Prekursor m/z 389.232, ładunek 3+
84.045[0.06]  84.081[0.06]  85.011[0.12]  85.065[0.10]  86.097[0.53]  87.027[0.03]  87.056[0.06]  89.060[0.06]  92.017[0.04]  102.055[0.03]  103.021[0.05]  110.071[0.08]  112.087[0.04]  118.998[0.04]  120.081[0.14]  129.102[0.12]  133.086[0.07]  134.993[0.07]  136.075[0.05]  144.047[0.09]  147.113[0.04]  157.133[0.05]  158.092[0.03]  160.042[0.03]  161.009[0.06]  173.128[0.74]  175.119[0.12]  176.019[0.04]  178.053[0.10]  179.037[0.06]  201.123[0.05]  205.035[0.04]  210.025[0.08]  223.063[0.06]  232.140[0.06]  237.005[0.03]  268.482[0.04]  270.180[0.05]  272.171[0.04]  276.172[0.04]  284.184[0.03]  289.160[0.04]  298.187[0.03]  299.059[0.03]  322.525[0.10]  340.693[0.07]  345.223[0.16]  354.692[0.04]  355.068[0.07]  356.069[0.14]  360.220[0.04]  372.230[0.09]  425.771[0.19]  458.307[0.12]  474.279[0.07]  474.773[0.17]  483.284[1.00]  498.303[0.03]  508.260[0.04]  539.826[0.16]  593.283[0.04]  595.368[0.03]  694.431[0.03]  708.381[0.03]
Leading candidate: SLN[+0.9840]RVHLLGR
Confidence: 99%
Mods: deamidation on N3
Monoisotopic mass: 1164.6727 Da
Bonds covered: 9 of 9
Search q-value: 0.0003
Precursor neutral mass: 1164.674 Da
Annotated peaks:
- y1, 175.119
- y2, 232.140
- y3, 345.223
- y4, 458.307
- y5, 595.368
- y5^2, 298.187
- y6, 694.431
- y7^2, 425.771
- y7^3, 284.184
- y8^2, 483.284
- y8^3, 322.525
- y9^2, 539.826
- y9^3, 360.220
- b2, 201.123
- b6, 708.381
- b6^2, 354.692
- y1-17, 158.092
- y8-17^2, 474.773
- a2, 173.128
- internal N[+0.9840]RVH, 508.260
- imm. L/I, 86.097
- imm. H, 110.071
- imm. R-17, 112.087

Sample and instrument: Species in the dataset: Homo sapiens and Mus musculus. Proteins were subjected to digestion with trypsin. Source instrument: Q Exactive.